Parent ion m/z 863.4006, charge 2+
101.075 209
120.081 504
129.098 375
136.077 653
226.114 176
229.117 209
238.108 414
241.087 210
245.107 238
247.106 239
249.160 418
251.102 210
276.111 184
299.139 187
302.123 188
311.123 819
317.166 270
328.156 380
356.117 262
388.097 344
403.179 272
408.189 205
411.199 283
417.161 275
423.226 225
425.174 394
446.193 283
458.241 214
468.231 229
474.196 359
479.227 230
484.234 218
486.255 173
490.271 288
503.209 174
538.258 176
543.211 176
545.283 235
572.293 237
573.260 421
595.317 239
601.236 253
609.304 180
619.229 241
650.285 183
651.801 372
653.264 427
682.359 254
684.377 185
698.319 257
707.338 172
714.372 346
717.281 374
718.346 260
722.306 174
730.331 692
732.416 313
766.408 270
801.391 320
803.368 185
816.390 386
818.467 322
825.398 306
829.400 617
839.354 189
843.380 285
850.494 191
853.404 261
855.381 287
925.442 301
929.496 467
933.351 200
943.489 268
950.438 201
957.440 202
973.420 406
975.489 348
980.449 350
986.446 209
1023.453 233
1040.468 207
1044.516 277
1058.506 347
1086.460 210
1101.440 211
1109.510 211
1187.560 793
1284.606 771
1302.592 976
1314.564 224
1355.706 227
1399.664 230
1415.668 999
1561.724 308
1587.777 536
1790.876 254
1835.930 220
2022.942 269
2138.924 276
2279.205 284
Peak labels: 311.123 y2, 1399.664 y11, 474.196 b4, 573.260 b5, 816.390 b7, 1058.506 b9, 1187.560 b10, 1302.592 b11, 651.801 b11^2+, 1415.668 b12, 1561.724 b13-17, 299.139 a3, 458.241 int PNFV, 486.255 int KDLE, 120.081 F immonium, 136.077 Y immonium
Sequence: DPNFVKDLEEDLYE [99%]
Monoisotopic mass: 1724.7781 Da
Precursor error: +4.9 ppm
Matched intensity: 25%
Bonds covered: 8 of 13
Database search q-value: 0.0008
Protein: Phosphatidylinositol 4-kinase type 2-alpha (PI4K2A, Q9BTU6)
Residues: 390-403

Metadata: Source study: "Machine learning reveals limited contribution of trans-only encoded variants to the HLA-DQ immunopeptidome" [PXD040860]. In terms of species, the sample is from Homo sapiens. The sample: run type: fraction series; strain: IHW09093; material: HLA-homozygous B lymphoblastoid cells; medium: RPMI with 15% fetal bovine serum and sodium pyruvate; extract: HLA-DQ-bound peptides (SPVL3 antibody affinity eluate); fraction: RP-HPLC fraction 26. Digestion: none; peptides measured without protease treatment. MS used: TripleTOF 5600.